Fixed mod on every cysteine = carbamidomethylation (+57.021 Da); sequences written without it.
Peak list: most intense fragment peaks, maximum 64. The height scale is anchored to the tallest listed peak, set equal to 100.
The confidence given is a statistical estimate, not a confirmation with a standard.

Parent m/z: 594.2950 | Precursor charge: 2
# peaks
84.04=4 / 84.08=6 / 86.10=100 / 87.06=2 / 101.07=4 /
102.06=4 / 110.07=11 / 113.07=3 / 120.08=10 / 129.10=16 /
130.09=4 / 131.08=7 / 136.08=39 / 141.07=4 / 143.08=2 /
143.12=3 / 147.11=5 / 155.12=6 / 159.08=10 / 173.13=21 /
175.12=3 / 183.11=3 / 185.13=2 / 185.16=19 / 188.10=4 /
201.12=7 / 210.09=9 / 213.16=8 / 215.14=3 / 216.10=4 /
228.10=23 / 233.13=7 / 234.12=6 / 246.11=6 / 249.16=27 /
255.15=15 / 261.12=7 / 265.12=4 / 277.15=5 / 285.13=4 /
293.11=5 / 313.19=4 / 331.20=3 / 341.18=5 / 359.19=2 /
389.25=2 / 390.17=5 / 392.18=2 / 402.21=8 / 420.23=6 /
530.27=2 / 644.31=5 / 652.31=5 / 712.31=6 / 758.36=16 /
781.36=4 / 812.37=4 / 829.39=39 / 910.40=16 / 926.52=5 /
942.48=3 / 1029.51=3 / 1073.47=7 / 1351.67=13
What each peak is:
y2	255.15
y3	402.21
y4	530.27
y5	644.31
y6	758.36
y7	829.39
y8	942.48
y9	1029.51
b2	159.08
b3	246.11
b4	359.19
y7-NH3	812.37
b2-H2O	141.07
b3-H2O	228.10
b4-H2O	341.18
a2	131.08
a4	331.20
int SI-CO	173.13
int SI-H2O	183.11
int IA	185.13
int SI	201.12
int FH	285.13
immonium Q-NH3	84.04
immonium L/I	86.10
immonium N	87.06
immonium Q	101.07
immonium H	110.07
immonium F	120.08
Best hit: ASSIANNQFHV
Reliability: 99%
Protein: Hemicentin-1-like von Willebrand factor A domain-containing protein (NEMVEDRAFT_v1g207416, A7S664)
Taxon: Nematostella vectensis
Specificity: one end was not made by the enzyme
Order not fixed by the main ion series: A1-S2, H10-V11

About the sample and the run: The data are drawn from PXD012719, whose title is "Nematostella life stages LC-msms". Biological source: Nematostella vectensis. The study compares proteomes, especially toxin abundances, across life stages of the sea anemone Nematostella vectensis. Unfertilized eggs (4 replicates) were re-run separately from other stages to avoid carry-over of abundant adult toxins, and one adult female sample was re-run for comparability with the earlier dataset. The protease used was trypsin. For these measurements the instrument was Q Exactive. Processing: isotope clusters collapsed and converted to charge 1; other peaks left as measured.